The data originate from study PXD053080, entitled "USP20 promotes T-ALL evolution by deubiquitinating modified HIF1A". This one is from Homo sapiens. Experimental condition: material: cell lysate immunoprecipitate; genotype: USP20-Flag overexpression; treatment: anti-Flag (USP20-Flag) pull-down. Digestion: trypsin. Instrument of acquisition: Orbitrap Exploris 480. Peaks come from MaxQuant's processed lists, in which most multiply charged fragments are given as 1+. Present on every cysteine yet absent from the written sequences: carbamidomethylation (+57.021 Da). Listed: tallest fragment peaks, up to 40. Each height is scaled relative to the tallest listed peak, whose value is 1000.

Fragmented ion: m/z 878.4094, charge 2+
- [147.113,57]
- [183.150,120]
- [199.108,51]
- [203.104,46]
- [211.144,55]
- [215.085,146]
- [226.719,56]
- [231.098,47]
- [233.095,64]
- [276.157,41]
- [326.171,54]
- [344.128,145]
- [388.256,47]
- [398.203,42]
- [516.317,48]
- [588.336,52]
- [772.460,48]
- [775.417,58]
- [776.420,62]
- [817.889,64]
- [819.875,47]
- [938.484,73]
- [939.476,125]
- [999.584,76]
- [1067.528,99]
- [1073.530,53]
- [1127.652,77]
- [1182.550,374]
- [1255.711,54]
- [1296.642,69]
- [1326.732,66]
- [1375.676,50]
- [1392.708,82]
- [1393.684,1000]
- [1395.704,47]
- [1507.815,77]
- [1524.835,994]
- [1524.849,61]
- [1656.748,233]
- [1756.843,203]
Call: M[+15.9949]SEPIDEYCVQQLK
Certainty: strong, 90%
Calculated mass: 1754.7855 Da; Matched intensity: 17%; Bonds covered: 8 of 13; From protein: Putative heat shock protein HSP 90-beta 4 (HSP90AB4P, Q58FF6); Taxon: Homo sapiens; Measured neutral mass: 1754.804 Da
Explained peaks: 147.11 = y1 | 388.26 = y3 | 516.32 = y4 | 775.42 = y6 | 938.48 = y7 | 1067.53 = y8 | 1182.55 = y9 | 1392.71 = y11 | 1375.68 = y11-NH3